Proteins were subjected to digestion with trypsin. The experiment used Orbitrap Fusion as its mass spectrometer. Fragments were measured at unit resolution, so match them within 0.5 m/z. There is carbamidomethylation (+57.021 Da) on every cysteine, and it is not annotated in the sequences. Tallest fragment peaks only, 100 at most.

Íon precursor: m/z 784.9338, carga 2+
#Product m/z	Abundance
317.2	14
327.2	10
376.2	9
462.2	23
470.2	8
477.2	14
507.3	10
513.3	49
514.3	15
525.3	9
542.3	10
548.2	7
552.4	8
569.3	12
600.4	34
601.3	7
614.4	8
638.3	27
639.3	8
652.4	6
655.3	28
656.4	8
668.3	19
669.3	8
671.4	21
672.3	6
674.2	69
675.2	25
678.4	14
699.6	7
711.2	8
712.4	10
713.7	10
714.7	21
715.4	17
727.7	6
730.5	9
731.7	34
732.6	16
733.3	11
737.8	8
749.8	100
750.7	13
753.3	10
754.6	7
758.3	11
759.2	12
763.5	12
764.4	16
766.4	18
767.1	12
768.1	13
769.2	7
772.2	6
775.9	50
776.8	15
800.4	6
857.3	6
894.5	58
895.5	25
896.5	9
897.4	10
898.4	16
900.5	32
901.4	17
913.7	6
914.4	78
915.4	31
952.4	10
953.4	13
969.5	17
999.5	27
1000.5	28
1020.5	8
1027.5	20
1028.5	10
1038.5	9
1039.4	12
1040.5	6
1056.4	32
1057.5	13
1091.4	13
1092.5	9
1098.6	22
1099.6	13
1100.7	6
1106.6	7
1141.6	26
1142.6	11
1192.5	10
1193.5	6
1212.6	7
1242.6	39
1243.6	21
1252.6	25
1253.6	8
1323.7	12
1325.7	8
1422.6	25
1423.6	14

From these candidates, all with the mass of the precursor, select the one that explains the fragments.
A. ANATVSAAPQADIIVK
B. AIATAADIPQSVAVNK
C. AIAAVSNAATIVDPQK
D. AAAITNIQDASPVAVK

D, sequence AAAITNIQDASPVAVK. Ion types: b and y; matched: 4 for A, 8 for B, 9 for C and 20 for D.

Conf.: 99%
Annotated peaks:
| m/z | ion |
|---|---|
| 749.8 | y15 2+ |
| 914.4 | y9 |
| 775.9 | prec-H2O 2+ |
| 513.3 | y5 |
| 1242.6 | y12 |
| 600.4 | y6 |
| 1056.4 | b11 |
| 915.4 | y9 isotope |
| 655.3 | b7 |
| 638.3 | b7-NH3 |
| 1141.6 | y11 |
| 1252.6 | b13 |
| 1422.6 | b15 |
| 1243.6 | y12 isotope |
| 671.4 | y7 |
| 1027.5 | y10 |
| 766.4 | b8-NH3 |
| 969.5 | b10 |
| 898.4 | b9 |
| 514.3 | y5 isotope |
| 678.4 | y13 2+ |
| 317.2 | y3 |
| 1423.6 | b15 isotope |
| 1057.5 | b11 isotope |
| 1039.4 | b11-NH3 |
| 1323.7 | b14 |
| 1142.6 | y11 isotope |
| 952.4 | b10-NH3 |
| 1028.5 | y10 isotope |
| 897.4 | y9-NH3 |
| 542.3 | b6 |
| 327.2 | b4 |
| 1038.5 | b11-H2O |
| 525.3 | b6-NH3 |
| 656.4 | b7 isotope |
| 1253.6 | b13 isotope |
| 639.3 | b7-NH3 isotope |
| 601.3 | y6 isotope |
| 1040.5 | b11-NH3 isotope |
| 672.3 | y7 isotope |